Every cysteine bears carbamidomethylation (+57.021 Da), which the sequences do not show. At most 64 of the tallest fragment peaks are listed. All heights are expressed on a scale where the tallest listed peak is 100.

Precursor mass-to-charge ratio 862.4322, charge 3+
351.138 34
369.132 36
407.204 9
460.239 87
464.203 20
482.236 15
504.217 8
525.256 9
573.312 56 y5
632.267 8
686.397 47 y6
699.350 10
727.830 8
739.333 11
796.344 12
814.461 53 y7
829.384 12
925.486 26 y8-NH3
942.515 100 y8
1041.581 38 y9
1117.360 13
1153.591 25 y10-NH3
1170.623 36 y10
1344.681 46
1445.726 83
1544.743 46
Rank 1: GQDTIGQQINVTCEVQQLLGNNR, probability 90%
Modifications: only the fixed ones
Monoisotopic mass: 2584.2664 Da
Explained intensity: 45%
Cleavages seen: 6 of 22
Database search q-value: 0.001

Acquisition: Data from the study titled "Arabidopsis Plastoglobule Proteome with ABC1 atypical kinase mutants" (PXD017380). Biological source: Arabidopsis thaliana. Conditions of this sample: strain: Col-0; time: 2.5 weeks growth; medium: soil, 16 hour photoperiod. Digestion: trypsin. Analysis was carried out on Q Exactive.